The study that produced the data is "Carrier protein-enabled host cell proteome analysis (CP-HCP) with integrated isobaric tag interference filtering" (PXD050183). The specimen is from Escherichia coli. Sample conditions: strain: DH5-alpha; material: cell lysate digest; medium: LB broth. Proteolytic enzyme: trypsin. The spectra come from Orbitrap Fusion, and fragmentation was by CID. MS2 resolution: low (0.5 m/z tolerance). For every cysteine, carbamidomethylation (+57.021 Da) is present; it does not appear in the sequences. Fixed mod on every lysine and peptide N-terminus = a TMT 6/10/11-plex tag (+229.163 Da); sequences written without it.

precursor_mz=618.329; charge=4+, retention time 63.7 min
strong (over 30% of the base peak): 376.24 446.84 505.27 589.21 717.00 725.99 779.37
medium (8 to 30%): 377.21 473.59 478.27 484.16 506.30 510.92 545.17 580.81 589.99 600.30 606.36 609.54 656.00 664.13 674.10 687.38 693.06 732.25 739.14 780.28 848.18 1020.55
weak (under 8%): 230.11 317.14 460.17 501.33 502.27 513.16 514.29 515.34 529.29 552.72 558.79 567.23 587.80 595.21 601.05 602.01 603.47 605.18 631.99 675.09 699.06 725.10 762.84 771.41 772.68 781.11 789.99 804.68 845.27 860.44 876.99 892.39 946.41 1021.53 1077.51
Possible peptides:
1. VATYDLQPEMSSAELTEK - near certain
Monoisotopic mass: 2469.2715 Da | Explained intensity: 48% | Cleavages seen: 7 of 17 | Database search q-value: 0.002 | Protein match: 2,3-bisphosphoglycerate-independent phosphoglycerate mutase (gpmI, Q8XDE9) | Location: 365-382 | Taxon: Escherichia coli
Interpreted peaks: [(376.24, "y1"), (377.21, "y1 M+1"), (446.84, "b6^2+"), (501.33, "b3"), (505.27, "y2"), (506.30, "y2 M+1"), (510.92, "b7^2+"), (606.36, "y3"), (717.00, "y11-18^2+"), (725.99, "y11^2+"), (779.37, "b5"), (780.28, "b5 M+1"), (789.99, "y12^2+"), (892.39, "b6"), (1020.55, "b7"), (1021.53, "b7 M+1")]